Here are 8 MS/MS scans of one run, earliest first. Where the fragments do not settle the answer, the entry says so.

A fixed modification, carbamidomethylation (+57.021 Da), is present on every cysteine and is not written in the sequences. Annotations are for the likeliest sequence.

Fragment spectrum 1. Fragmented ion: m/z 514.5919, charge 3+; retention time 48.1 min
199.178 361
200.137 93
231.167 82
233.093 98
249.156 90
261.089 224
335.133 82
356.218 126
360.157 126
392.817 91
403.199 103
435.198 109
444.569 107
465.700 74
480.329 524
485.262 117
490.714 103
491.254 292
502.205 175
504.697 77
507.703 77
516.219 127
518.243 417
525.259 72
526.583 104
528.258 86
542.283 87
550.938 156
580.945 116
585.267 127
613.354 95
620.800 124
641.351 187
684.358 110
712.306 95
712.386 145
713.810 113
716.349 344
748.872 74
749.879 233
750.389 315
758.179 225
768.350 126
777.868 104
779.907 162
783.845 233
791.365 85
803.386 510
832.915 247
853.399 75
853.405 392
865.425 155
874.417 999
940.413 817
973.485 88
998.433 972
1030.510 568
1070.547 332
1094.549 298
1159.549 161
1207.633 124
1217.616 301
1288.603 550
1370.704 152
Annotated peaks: 853.405 [y7], 1094.549 [y9 +LQ], 1207.633 [y10 +I], 1370.704 [y11 +Y], 335.133 [b3 +GNY]
Suggested sequence: GNYILQPDIHEDK
Confidence in the match: strong
Other possibilities: none close
Explained intensity: 8%

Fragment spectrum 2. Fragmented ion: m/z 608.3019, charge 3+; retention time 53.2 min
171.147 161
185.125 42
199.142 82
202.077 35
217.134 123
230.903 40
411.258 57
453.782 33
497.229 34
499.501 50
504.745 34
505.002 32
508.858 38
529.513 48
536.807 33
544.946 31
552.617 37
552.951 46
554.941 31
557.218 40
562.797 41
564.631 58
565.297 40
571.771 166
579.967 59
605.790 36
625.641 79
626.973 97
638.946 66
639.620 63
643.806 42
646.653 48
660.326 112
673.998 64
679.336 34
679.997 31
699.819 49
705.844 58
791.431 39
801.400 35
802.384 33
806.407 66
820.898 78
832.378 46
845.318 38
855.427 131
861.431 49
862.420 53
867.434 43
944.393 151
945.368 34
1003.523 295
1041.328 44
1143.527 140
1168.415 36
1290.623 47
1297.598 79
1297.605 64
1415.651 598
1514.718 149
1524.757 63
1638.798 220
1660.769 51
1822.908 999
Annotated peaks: 861.431 [y7], 605.790 [y10++ +GEY], 1297.598 [y11 +S], 705.844 [y12++ +L], 1638.798 [y14 +DL], 855.427 [y15++ +A], 1822.908 [parent]
Suggested sequence: IADLLSGEYDDENLKK
Confidence in the match: strong
Other possibilities: none close
Explained intensity: 27%

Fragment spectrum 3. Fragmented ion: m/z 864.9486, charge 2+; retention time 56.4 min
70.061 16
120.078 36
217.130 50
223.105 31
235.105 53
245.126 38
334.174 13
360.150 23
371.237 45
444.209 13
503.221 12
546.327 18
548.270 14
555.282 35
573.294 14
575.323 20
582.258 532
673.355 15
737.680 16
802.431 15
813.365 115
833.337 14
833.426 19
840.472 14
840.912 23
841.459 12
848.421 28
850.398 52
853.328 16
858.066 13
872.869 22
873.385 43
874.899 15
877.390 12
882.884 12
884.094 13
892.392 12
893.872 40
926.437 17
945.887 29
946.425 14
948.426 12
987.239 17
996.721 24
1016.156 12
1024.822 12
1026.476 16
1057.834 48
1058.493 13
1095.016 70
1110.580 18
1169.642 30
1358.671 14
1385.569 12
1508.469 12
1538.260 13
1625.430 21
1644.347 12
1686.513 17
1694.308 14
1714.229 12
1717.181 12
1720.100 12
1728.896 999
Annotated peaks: 371.237 [y3 +PVR], 840.472 [y7], 1169.642 [y10 +LTD], 235.105 [b2 +SF], 334.174 [b3 +V], 673.355 [b6 +PEL], 1358.671 [b12], 1728.896 [parent]
Suggested sequence: SFVPELTDQQNVPVR
Confidence in the match: strong
Other possibilities: none close
Explained intensity: 40%

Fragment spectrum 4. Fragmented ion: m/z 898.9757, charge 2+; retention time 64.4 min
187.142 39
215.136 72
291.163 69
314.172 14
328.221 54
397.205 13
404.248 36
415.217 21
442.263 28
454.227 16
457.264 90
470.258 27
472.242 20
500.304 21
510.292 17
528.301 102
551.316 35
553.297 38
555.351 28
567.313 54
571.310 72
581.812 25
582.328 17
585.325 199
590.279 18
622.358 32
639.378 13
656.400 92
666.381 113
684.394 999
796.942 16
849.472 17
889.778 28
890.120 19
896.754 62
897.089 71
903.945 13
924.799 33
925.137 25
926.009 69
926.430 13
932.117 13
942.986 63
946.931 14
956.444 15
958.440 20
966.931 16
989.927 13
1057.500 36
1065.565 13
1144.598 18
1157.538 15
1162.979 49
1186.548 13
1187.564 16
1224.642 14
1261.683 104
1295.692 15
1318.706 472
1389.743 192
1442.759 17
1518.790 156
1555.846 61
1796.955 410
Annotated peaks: 956.444 [y8], 1057.500 [y9 +T], 1186.548 [y10 +E], 215.136 [b2 +LT], 328.221 [b3 +L], 1261.683 [b12-H2O], 187.142 [a2]
Suggested sequence: LTLIGIETDPPEEELK
Confidence in the match: strong
Other possibilities: none close
Explained intensity: 7%

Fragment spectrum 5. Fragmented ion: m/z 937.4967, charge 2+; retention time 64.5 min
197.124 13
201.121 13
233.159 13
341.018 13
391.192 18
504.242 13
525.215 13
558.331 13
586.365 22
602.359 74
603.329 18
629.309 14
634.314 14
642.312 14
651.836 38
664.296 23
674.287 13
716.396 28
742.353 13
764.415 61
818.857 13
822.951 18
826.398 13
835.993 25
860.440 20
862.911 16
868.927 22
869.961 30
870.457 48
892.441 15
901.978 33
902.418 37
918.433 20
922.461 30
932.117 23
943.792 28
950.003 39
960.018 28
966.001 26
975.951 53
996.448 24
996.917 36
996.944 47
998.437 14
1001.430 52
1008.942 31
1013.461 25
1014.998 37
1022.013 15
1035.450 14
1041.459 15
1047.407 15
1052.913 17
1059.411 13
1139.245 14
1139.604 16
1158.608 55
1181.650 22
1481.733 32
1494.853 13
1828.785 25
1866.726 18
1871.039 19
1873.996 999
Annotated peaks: 602.359 [y6], 860.440 [y8 +EE], 1158.608 [y11 +IGQ], 716.396 [b6], 742.353 [y14-NH3++], 1873.996 [parent]
Suggested sequence: ILFDQVIGQEEAGEVVK
Confidence in the match: weak
Other possibilities: none close

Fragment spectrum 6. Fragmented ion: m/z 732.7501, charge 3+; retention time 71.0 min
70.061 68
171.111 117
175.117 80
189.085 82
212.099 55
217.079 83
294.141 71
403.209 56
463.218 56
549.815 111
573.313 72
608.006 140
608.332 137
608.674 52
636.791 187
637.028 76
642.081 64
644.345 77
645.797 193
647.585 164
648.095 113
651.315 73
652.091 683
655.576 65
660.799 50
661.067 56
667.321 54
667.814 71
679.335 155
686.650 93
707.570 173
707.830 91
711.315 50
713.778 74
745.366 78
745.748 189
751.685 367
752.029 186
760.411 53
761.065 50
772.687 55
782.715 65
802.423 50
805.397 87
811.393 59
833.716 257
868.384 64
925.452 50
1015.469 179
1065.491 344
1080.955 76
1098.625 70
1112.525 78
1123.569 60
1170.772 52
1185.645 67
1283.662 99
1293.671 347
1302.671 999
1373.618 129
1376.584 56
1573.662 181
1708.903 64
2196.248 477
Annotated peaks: 1185.645 [y11], 1098.625 [b10], 549.815 [b10++], 2196.248 [parent]
Suggested sequence: KELDLISIVSPNATINVIEK
Confidence in the match: weak
Other possibilities: none close

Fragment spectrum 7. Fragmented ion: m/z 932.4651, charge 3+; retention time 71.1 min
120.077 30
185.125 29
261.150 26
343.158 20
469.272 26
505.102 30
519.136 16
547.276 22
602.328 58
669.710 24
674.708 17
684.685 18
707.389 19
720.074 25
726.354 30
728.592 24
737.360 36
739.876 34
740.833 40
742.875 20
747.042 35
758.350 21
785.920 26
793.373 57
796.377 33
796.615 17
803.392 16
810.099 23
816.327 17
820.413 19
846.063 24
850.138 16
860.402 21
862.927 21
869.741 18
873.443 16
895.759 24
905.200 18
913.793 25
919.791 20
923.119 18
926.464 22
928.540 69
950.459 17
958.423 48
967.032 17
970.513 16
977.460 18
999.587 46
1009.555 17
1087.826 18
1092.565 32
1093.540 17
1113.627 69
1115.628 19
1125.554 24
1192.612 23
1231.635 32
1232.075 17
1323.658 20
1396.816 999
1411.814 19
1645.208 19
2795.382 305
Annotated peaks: 547.276 [y5], 803.392 [y8 +GQA], 926.464 [parent-H2O+++], 2795.382 [parent]
Suggested sequence: NPDITYIVSDNQIFGLTTGQASPTSR
Confidence in the match: weak
Other possibilities: VAKQKVYHGQQYSSEIEMQTVDNL (very weak)
Another sequence also explains some of the peaks.

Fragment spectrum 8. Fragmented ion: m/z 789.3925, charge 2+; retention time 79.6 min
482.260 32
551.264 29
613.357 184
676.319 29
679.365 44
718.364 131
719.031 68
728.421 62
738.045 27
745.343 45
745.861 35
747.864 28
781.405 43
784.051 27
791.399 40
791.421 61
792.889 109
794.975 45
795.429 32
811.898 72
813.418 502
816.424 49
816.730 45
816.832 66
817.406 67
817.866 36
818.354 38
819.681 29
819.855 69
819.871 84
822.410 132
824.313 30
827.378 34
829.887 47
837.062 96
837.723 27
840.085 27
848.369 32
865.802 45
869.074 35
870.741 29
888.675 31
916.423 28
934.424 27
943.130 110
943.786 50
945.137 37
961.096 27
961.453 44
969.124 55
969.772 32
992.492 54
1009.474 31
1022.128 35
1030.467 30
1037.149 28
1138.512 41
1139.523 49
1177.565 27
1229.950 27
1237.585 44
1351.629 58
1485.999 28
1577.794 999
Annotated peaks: 1009.474 [y8], 1138.512 [y9 +E], 1237.585 [y10 +V], 1351.629 [y11 +N], 676.319 [y11++], 1577.794 [parent], 1139.523 [y9 isotope]
Suggested sequence: ILNVETILEDMCK
Confidence in the match: strong
Other possibilities: none close
Explained intensity: 27%

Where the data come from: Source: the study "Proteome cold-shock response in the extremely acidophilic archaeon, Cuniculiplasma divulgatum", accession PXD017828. The sample material stems from Cuniculiplasma divulgatum. The sample: strain: S5 (JCM 30642T); material: cells; medium: modified DSMZ medium 88. The digestion used trypsin.